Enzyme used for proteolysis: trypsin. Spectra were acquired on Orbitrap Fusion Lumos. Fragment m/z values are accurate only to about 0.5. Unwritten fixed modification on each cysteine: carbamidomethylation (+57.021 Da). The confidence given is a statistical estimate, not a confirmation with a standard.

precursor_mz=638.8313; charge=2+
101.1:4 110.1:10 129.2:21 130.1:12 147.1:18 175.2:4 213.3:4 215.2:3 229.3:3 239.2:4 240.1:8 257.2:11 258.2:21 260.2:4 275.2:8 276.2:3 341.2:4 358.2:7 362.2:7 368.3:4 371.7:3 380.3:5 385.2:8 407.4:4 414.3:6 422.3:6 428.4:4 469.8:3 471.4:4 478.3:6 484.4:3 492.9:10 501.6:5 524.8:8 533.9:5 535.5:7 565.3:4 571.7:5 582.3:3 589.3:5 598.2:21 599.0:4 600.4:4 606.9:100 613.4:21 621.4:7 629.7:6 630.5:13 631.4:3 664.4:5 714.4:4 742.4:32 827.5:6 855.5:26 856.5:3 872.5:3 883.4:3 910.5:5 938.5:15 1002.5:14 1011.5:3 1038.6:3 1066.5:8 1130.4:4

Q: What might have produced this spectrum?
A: LDRIDELM[Oxidation]QK
Estimated confidence: 99%

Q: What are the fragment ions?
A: 129.2 is y1-H2O | 147.1 is y1 | 229.3 is b2 | 257.2 is y2-H2O | 258.2 is y2-NH3 | 275.2 is y2 | 368.3 is b3-NH3 | 385.2 is b3 | 422.3 is y3 | 492.9 is b8-H2O 2+ | 524.8 is y8 2+ | 535.5 is y4 | 582.3 is y9 2+ | 613.4 is b5 | 664.4 is y5 | 714.4 is a6 | 742.4 is b6 | 827.5 is a7 | 855.5 is b7 | 856.5 is b7 isotope | 1002.5 is b8 | 1130.4 is b9

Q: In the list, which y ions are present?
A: y1, y2, y3, y4, y5, y8 and y9.

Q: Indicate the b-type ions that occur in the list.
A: b2, b3, b5, b6, b7, b8 and b9.